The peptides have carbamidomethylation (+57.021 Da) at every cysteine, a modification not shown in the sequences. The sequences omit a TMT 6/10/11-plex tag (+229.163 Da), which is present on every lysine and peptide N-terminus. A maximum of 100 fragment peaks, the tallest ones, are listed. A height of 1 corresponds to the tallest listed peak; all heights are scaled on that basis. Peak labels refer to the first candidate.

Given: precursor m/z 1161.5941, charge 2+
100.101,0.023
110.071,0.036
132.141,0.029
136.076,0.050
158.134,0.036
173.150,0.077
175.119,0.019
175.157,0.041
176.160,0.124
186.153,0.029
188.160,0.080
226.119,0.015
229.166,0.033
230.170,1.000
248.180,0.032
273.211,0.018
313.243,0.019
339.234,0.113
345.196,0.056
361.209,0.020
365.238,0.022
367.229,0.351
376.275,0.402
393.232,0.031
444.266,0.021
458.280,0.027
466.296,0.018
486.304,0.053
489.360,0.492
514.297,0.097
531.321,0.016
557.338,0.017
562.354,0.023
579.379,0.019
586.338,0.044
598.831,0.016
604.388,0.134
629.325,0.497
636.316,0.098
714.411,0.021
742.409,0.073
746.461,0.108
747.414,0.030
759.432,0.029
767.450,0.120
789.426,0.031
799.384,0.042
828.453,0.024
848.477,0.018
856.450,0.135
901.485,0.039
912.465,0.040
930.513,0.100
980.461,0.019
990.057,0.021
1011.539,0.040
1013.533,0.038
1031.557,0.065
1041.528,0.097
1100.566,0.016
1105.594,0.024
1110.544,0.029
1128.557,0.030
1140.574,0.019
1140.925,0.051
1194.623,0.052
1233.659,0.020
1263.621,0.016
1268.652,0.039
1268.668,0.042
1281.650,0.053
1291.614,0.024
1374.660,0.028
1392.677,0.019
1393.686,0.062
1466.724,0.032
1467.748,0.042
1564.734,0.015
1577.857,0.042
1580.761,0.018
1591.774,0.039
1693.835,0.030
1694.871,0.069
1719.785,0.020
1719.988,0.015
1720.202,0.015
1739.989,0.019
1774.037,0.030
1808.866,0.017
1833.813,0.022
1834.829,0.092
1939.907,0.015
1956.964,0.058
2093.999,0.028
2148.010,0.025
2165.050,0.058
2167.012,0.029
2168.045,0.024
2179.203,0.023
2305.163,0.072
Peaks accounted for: 110.071: immonium H | 136.076: immonium Y | 230.170: tag ion | 339.234: a1 | 367.229: b1 | 376.275: y1 | 486.304: a2 | 489.360: y2 | 514.297: b2 | 604.388: y3 | 629.325: b3 | 714.411: a4 | 742.409: b4 | 767.450: y4 | 828.453: a5 | 856.450: b5 | 930.513: y5 | 1013.533: a7 | 1031.557: y6 | 1041.528: b7 | 1100.566: a8 | 1110.544: b8-H2O | 1128.557: b8 | 1194.623: y7 | 1281.650: y8 | 1291.614: b9 | 1374.660: b10-H2O | 1392.677: b10 | 1466.724: y10 | 1580.761: y11 | 1808.866: y13 | 1833.813: b13
Assignment: HFDLNGQSYTYYDLK, 0.99
PTMs: only the fixed ones | Calculated mass: 2321.1734 Da | Matched intensity: 63% | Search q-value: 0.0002 | Protein match: Aconitate hydratase A (acnA, P63433) | Organism: Staphylococcus aureus | Observed mass: 2321.174 Da

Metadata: The sample derives from Staphylococcus aureus. Conditions of this sample: tmt mix: ticagrelor doses and temperatures (2D thermal proteome profiling). Protease: trypsin. Spectra were acquired on Q Exactive.